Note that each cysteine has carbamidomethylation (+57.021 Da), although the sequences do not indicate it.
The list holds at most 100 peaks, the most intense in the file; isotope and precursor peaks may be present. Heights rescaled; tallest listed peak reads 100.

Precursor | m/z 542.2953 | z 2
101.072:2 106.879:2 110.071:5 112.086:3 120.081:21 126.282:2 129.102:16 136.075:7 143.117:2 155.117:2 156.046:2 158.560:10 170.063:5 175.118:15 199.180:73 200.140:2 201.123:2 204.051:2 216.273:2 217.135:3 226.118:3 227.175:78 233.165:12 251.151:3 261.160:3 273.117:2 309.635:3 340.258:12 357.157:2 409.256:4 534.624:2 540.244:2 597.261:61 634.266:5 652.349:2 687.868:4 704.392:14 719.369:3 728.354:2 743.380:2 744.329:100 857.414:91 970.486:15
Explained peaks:
175.12: y1+ +R
540.24: y4+ +SYD
597.26: y5+ +G
744.33: y6+ +F
857.41: y7+ +I
227.18: b2+ +LL
340.26: b3+ +I
273.12: y2-NH3+
199.18: a2+
233.17: int(IF-CO)
261.16: int(IF)
112.09: Imm-R-NH3
120.08: Imm-F
136.08: Imm-Y
Hits: {"LLIFGSYDR": "99%"}
Modifications: none
Elemental formula: C51H78N12O14
Precursor error: +0.0 ppm
Bond coverage: 5 of 8
Observed mass: 1082.576 Da

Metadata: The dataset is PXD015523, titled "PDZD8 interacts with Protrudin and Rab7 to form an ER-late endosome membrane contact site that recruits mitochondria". Source species: Homo sapiens. The sample: strain: HCT116; material: cells; treatment: DSP crosslinking; extract: immunoprecipitation, on-bead tryptic digest. The protease here was trypsin. Tandem mass spectra were obtained on Q Exactive Plus. The software merged each recognised isotope cluster into one peak at charge 1.